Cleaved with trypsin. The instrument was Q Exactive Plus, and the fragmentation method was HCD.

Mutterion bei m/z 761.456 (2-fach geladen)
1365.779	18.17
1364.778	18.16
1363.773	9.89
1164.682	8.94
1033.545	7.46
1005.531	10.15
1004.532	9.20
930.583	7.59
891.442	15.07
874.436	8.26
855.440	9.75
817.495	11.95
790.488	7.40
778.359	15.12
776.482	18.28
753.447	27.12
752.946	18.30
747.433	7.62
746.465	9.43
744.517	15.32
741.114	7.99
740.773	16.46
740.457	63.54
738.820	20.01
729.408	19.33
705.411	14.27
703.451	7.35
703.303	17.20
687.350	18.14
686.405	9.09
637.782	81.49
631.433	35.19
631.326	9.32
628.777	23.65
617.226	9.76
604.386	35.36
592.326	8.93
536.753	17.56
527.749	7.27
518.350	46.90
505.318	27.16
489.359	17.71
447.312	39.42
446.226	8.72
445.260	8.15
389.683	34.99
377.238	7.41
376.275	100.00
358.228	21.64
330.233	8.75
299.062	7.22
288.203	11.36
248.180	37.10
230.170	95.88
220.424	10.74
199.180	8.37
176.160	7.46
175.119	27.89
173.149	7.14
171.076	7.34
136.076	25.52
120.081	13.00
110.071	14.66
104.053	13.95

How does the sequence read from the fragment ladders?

The precursor sits at m/z 761.456 with charge 2+, so the neutral mass is 1520.897 Da.

Series: y; read from: C-terminus; start: water plus a proton (19.018):
y1 376.275: +357.257 = K(+229.16)
y2 489.359: +113.084 = L/I
y4 746.465: +257.106 = possibly A + W, or E + Q (order not shown)
y5 817.495: +71.030 = A
y6 930.583: +113.088 = L/I
y8 1164.682: +234.099 = possibly A + Y, or F + S, or H + P (order not shown)
Going from the last y ion to the whole peptide (MH+): 357.22 = Q with the terminal +229.16

b ladder as read from the N-terminus, with a proton (1.007) as the base:
b1 358.228: +357.221 = Q with the terminal +229.16
b2 445.260: +87.032 = S
b3 592.326: +147.066 = F
b4 705.411: +113.085 = L/I
b? 1033.545: +328.134 = a gap of unknown composition
Spacing between the final b ion and MH+ minus water: 470.35 = possibly K(+229.16) + L/I (order not shown)

That gives [TMT6plex]-QSFLA[gap 257.106]LK[TMT6plex]; these steps do not settle the rest. Leu and Ile weigh the same, so both are written L.

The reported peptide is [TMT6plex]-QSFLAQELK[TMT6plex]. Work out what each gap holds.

The gap of 257.106 is QE, calculated 257.101.
Calculated mass 1520.897 Da; observed 1520.897 Da.

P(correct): 0.99
Peak annotations: imm. F (120.081); whole tag (230.170); a1 (330.233); b1 (358.228); y1 (376.275); b2 (445.260); y2 (489.359); b3 (592.326); b4 (705.411); y4 (746.465); parent-NH3++ (752.946); parent-NH3++ M+1 (753.447); y5 (817.495); y6 (930.583); b7 (1033.545); y8 (1164.682)